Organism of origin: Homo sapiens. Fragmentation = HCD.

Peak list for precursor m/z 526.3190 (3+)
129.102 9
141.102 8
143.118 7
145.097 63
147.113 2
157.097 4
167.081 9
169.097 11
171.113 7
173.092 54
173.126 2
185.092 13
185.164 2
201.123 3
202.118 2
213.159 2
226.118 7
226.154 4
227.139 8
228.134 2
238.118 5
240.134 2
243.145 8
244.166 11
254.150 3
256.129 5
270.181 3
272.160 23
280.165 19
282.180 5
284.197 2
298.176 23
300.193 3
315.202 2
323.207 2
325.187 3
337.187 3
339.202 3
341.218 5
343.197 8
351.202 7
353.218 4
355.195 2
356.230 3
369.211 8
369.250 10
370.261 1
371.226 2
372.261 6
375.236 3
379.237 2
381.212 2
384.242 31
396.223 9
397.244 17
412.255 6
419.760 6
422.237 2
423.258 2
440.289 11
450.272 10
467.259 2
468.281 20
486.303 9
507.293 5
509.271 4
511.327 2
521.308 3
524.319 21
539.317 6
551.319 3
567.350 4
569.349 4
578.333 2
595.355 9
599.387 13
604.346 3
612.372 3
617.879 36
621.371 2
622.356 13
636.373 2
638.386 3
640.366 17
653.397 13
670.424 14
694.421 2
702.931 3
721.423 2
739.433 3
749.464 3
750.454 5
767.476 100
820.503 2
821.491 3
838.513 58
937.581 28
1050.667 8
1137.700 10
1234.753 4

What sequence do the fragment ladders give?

Taking the precursor at m/z 526.3190 with its charge of 3+, we get a neutral mass of 1575.935 Da.

y series, read from the C-terminus, starting from water plus a proton (19.018):
y1 147.113: +128.095 = K
y2 244.166: +97.053 = P
y3 372.261: +128.095 = K
y4 486.303: +114.042 = N
y5 599.387: +113.084 = L/I
y6 670.424: +71.037 = A
y7 767.476: +97.052 = P
y8 838.513: +71.037 = A
y9 937.581: +99.068 = V
y10 1050.667: +113.086 = L/I
y11 1137.700: +87.033 = S
y12 1234.753: +97.053 = P
MH+ minus the last y ion: 342.19 = possibly R + W

Starting from a proton (1.007), the b series reads from the N-terminus:
b2 173.092: +172.085 = possibly A + T
b3 272.160: +99.068 = V
b4 343.197: +71.037 = A
b? 640.366: +297.169 = unidentified residues
b? 739.433: +99.067 = V

These singly charged ions give only part of the sequence: (172.085 Da)VAPSLVAPALNKPK. I and L are not distinguished.

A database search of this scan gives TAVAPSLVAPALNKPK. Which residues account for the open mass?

The gap of 172.085 is TA, calculated 172.085.
The peptide's calculated mass is 1575.935 Da.

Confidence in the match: very high
Explained peaks: 129.10: y1-H2O+; 141.10: internal-AP-CO; 143.12: internal-AV-CO; 145.10: a2+; 147.11: y1+; 157.10: internal-PS-CO; 167.08: internal-PS-H2O; 169.10: internal-AP; 171.11: internal-AV; 173.09: b2+; 185.09: internal-PS; 185.16: internal-LV-CO; 201.12: internal-SL; 213.16: internal-LV; 226.15: y2-H2O+; 227.14: y2-NH3+; 228.13: internal-LN; 238.12: internal-APS-H2O; 240.13: internal-APA; 243.15: internal-NK; 244.17: y2+; 254.15: b3-H2O+; 256.13: internal-APS; 272.16: b3+; 280.17: internal-PSL-H2O; 282.18: internal-PAL; 284.20: internal-LVA; 298.18: internal-PSL; 300.19: internal-SLV; 315.20: a4+; 325.19: b4-H2O+; 339.20: internal-AVAP; 343.20: b4+; 353.22: internal-APAL; 355.20: internal-VAPS; 356.23: internal-LNK; 369.21: internal-APSL; 371.23: internal-SLVA; 372.26: y3+; 384.24: y7++; 396.22: internal-PALN; 397.24: internal-PSLV; 419.76: y8++; 422.24: b5-H2O+; 468.28: internal-PSLVA; 486.30: y4+; 509.27: b6-H2O+; 524.32: internal-PALNK; 569.35: y11++; 599.39: y5+; 612.37: a7+; 617.88: y12++; 621.37: internal-PALNKP; 622.36: b7-H2O+; 640.37: b7+; 653.40: y13++; 670.42: y6+; 694.42: y14-NH3++; 702.93: y14++; 721.42: b8-H2O+; 739.43: b8+; 750.45: y7-NH3+; 767.48: y7+; 821.49: y8-NH3+; 838.51: y8+; 937.58: y9+; 1050.67: y10+; 1137.70: y11+; 1234.75: y12+